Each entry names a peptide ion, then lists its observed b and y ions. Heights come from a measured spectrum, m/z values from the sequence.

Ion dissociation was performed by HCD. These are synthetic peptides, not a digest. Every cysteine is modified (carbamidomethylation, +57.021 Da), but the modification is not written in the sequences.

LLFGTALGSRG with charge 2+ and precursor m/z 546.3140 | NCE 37
	[227.1754, 240] (b2+)
	[319.1725, 40] (y3+)
	[376.1939, 180] (y4+)
	[489.2780, 240] (y5+)
	[560.3151, 200] (y6+)
	[661.3628, 170] (y7+)
	[718.3842, 619] (y8+)
	[865.4526, 999] (y9+)
	[978.5367, 110] (y10+)

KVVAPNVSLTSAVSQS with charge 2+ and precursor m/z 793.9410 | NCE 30
	[106.0499, 57] (y1+)
	[234.1084, 377] (y2+)
	[321.1405, 698] (y3+)
	[327.2391, 358] (b3+)
	[398.2762, 622] (b4+)
	[420.2089, 113] (y4+)
	[505.3057, 245] (b10++)
	[548.8217, 94] (b11++)
	[584.3402, 264] (b12++)
	[633.8745, 94] (b13++)
	[677.3904, 151] (b14++)
	[679.3257, 113] (y7+)
	[708.4403, 377] (b7+)
	[795.4723, 226] (b8+)
	[908.5564, 377] (b9+)
	[1009.6041, 226] (b10+)
	[1096.6361, 151] (b11+)
	[1167.6732, 999] (b12+)
	[1266.7416, 565] (b13+)
	[1353.7737, 132] (b14+)

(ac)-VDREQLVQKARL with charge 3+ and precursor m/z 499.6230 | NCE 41
	[244.1712, 10] (y4++)
	[257.1132, 10] (b2+)
	[288.2030, 70] (y2+)
	[335.6614, 20] (b5++)
	[357.7347, 20] (y6++)
	[359.2401, 320] (y3+)
	[413.2143, 140] (b3+)
	[487.3351, 440] (y4+)
	[542.2569, 320] (b4+)
	[615.3937, 739] (y5+)
	[620.8779, 30] (y10++)
	[670.3155, 999] (b5+)
	[678.3913, 60] (y11++)
	[714.4621, 270] (y6+)
	[783.3995, 380] (b6+)
	[827.5461, 40] (y7+)
	[882.4680, 60] (b7+)

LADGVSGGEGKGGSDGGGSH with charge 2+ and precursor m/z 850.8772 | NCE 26
	[156.0768, 440] (y1+)
	[185.1284, 50] (b2+)
	[243.1088, 110] (y2+)
	[300.1302, 40] (y3+)
	[357.1768, 170] (b4+)
	[414.1732, 460] (y5+)
	[456.2453, 220] (b5+)
	[529.2001, 50] (y6+)
	[543.2773, 80] (b6+)
	[579.7421, 60] (y14++)
	[600.2988, 30] (b7+)
	[616.2321, 60] (y7+)
	[623.2582, 400] (y15++)
	[657.3203, 30] (b8+)
	[672.7924, 90] (y16++)
	[673.2536, 90] (y8+)
	[701.3031, 999] (y17++)
	[730.2751, 380] (y9+)
	[758.8166, 669] (y18++)
	[773.3424, 20] (b19++)
	[786.3629, 130] (b9+)
	[794.3351, 260] (y19++)
	[843.3843, 50] (b10+)
	[858.3701, 80] (y10+)
	[915.3915, 280] (y11+)
	[971.4792, 120] (b11+)
	[1028.5007, 40] (b12+)
	[1044.4341, 70] (y12+)
	[1085.5222, 30] (b13+)
	[1101.4556, 120] (y13+)
	[1158.4771, 280] (y14+)
	[1172.5542, 30] (b14+)
	[1245.5090, 589] (y15+)
	[1287.5812, 210] (b15+)
	[1344.5775, 40] (y16+)
	[1401.5989, 50] (y17+)
	[1458.6455, 20] (b18+)
	[1516.6259, 20] (y18+)
	[1545.6776, 130] (b19+)

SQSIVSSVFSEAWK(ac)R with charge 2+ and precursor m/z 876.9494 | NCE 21
	[175.1190, 160] (y1+)
	[216.0979, 200] (b2+)
	[303.1299, 140] (b3+)
	[345.2245, 160] (y2+)
	[416.2140, 210] (b4+)
	[515.2824, 270] (b5+)
	[531.3038, 260] (y3+)
	[602.3409, 270] (y4+)
	[669.3461, 10] (y11++)
	[689.3464, 70] (b7+)
	[725.8881, 10] (y12++)
	[731.3835, 180] (y5+)
	[769.4041, 130] (y13++)
	[788.4149, 160] (b8+)
	[818.4155, 460] (y6+)
	[935.4833, 80] (b9+)
	[965.4839, 999] (y7+)
	[1022.5153, 40] (b10+)
	[1064.5524, 280] (y8+)
	[1151.5844, 410] (y9+)
	[1222.5950, 80] (b12+)
	[1238.6165, 959] (y10+)
	[1337.6848, 619] (y11+)
	[1408.6743, 40] (b13+)
	[1450.7689, 80] (y12+)
	[1537.8009, 170] (y13+)
	[1578.7799, 60] (b14+)